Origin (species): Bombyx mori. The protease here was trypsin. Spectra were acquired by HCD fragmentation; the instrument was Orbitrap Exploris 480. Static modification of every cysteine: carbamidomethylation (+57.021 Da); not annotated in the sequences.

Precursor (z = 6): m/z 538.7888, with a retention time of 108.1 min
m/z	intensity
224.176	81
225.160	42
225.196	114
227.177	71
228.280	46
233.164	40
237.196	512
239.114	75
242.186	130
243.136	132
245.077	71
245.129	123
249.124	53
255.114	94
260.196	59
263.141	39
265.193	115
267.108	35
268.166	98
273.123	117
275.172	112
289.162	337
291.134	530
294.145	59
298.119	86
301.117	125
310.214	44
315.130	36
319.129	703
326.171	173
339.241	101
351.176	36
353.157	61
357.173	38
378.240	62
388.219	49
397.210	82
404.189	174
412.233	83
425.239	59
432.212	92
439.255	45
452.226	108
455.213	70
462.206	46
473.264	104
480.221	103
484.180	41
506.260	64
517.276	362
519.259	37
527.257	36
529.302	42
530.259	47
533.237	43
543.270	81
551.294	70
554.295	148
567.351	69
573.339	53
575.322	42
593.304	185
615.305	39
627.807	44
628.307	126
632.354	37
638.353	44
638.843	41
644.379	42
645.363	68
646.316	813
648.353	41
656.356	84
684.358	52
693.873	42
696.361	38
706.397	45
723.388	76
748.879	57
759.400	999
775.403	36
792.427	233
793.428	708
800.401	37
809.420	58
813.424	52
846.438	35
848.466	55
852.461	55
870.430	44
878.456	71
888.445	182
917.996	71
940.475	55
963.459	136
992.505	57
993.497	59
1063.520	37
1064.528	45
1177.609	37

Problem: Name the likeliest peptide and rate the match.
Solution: KLPLDEFVTHNVPLKEINEAFHLMHAGK (prob. 0.99)

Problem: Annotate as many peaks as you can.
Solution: b2-H2O 224.18 | b2-NH3 225.16 | b2 242.19 | y3 275.17 | b3 339.24 | y7^2+ 397.21 | y4 412.23 | y9^2+ 506.26 | y5 543.27 | b5 567.35 | y11^2+ 627.81 | b11-H2O^2+ 638.84 | y6 656.36 | y12^2+ 684.36 | y13^2+ 748.88 | y7 793.43 | y16^2+ 918.00 | y8 940.48
Likely also present: EHAAALLPAVLASVHDPFYK (4+), giving b2 267.11 | b5 480.22 | y4 554.30 | b6 593.30 | y9 1063.52